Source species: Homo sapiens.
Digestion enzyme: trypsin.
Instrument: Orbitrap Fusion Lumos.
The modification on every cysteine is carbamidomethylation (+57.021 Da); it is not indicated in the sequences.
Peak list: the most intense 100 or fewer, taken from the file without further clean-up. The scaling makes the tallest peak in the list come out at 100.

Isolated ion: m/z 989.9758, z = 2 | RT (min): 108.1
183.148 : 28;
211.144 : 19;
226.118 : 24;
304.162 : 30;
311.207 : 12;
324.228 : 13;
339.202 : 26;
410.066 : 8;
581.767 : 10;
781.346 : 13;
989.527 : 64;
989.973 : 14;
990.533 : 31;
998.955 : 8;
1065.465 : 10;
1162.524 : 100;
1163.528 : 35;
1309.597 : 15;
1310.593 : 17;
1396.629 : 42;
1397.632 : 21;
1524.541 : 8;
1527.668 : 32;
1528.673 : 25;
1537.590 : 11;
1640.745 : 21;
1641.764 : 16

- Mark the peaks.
  304.162 is y2 +ER, 781.346 is y6, 1065.465 is y8 +HF, 1162.524 is y9 +P, 581.767 is y9^2+, 1309.597 is y10 +F, 1396.629 is y11 +S, 1527.668 is y12 +M, 1640.745 is y13 +I, 226.118 is b3 +GAP, 339.202 is b4 +I, 311.207 is a4, 989.973 is prec^2+, 183.148 is int PI-CO, 211.144 is int PI, 324.228 is int PII, 1163.528 is y9 isotope, 1310.593 is y10 isotope, 1397.632 is y11 isotope, 1528.673 is y12 isotope

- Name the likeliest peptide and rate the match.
  GAPIIMSFPHFYQADER 99%